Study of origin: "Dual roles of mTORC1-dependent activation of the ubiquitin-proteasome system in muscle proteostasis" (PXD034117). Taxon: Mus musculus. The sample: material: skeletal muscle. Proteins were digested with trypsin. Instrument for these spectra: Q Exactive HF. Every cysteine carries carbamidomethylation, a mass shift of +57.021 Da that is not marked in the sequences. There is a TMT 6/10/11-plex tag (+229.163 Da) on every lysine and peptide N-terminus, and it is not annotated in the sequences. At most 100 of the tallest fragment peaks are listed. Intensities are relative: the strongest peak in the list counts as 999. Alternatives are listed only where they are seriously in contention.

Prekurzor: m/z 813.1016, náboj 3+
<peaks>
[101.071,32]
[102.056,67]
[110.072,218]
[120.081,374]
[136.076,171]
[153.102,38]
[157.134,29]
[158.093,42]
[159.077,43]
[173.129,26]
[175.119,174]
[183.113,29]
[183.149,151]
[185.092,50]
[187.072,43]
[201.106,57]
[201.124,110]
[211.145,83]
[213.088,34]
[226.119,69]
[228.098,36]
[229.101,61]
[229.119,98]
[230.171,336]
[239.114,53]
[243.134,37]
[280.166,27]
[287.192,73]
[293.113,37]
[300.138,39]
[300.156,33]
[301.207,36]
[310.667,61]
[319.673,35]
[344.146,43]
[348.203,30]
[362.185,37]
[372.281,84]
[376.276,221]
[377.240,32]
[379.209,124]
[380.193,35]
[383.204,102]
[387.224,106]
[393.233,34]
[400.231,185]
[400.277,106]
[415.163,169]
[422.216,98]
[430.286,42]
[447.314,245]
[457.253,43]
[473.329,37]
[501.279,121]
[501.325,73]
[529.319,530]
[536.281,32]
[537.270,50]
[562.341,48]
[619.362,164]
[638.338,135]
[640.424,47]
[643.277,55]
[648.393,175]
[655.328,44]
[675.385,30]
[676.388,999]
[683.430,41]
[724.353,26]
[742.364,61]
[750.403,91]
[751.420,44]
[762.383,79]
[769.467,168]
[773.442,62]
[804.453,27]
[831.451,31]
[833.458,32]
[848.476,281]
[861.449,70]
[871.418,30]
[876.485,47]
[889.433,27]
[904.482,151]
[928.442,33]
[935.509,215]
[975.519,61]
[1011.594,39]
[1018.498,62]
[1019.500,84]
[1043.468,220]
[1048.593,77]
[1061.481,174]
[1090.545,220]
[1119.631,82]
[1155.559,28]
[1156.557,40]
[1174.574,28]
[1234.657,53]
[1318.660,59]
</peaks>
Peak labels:
676.388 b4
529.319 b3
120.081 imm. F
230.171 intact tag
848.476 y7
1090.545 b8
110.072 imm. H
935.509 y8
400.231 y3
648.393 a4
175.119 y1
415.163 PMAD internal
904.482 b6
183.149 PI-CO internal
638.338 y5
501.279 y4
201.124 LS internal
400.277 b2
383.204 y3-NH3
229.119 DL internal
372.281 a2
1019.500 y18++
211.145 PI internal
1119.631 y10
1048.593 y9
501.325 a3
287.192 b1
226.119 PQ internal
102.056 imm. E
773.442 b5
310.667 y5-H2O++
975.519 b7
229.101 PM internal
1318.660 b10
201.106 PM-CO internal
643.277 PMADLD internal
1234.657 y11
239.114 HT internal
185.092 SP internal
876.485 a6
751.420 y6
159.077 AD-CO internal
344.146 DLD internal
187.072 AD internal
158.093 y1-NH3
300.138 PMA internal
243.134 IE internal
319.673 y5++
300.156 ADL internal
101.071 imm. Q
831.451 y7-NH3
348.203 PIH internal
183.113 LS-H2O internal
173.129 LS-CO internal
Proposed peptide: GIEFPMADLDALSPIHTPQR
How sure: near certain
Mods: only the fixed ones
Elemental formula: C106[13C]4H174N27[15N]O32S
Calculated mass: 2436.2674 Da
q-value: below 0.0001
Protein: TOM1-like protein 2 (Tom1l2, Q5SRX1)
Location: 148-167
Organism: Mus musculus